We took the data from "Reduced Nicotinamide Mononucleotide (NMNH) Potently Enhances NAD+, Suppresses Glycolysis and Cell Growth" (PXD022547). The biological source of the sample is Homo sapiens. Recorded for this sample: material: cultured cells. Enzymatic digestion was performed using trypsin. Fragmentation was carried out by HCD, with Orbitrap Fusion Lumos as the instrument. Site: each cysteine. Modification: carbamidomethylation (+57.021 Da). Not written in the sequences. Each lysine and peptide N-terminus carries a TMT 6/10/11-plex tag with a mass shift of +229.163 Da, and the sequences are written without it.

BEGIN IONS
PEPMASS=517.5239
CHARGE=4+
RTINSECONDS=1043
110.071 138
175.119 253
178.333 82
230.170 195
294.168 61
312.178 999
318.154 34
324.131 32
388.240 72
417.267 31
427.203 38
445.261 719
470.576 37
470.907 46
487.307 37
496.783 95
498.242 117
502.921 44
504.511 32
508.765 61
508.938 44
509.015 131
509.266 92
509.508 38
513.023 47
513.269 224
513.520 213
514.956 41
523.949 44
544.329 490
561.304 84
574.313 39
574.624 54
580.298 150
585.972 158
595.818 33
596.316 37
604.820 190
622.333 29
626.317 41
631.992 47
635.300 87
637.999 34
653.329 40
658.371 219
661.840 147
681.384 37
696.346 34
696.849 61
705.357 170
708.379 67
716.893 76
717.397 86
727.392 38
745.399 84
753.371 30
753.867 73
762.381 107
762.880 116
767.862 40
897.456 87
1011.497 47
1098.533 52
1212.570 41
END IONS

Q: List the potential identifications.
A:
- GTGVNSNSEKHADHR (prob. 0.99)

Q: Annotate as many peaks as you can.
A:
110.07  H immonium
175.12  y1
230.17  whole tag
294.17  y2-18
312.18  y2
318.15  y5^2
324.13  internal HAD
388.24  b2
417.27  a3
427.20  y3
445.26  b3
470.58  y10^3
470.91  y10^3 13C
487.31  internal EK
496.78  y6^2
498.24  y4
513.02  prec-18^4
513.27  prec-17^4
513.52  prec-17^4 13C
523.95  b11^3
544.33  b4
561.30  y7^2
585.97  b13^3
595.82  y8-18^2
596.32  y8-18^2 13C
604.82  y8^2
635.30  y5
653.33  y9-17^2
658.37  b5
661.84  y9^2
681.38  internal KHAD
696.35  y10-18^2
696.85  y10-17^2
705.36  y10^2
708.38  b10-17^2
716.89  b10^2
717.40  b10^2 13C
727.39  b6-18
745.40  b6
753.37  y11-18^2
753.87  y11-17^2
762.38  y11^2
762.88  y11^2 13C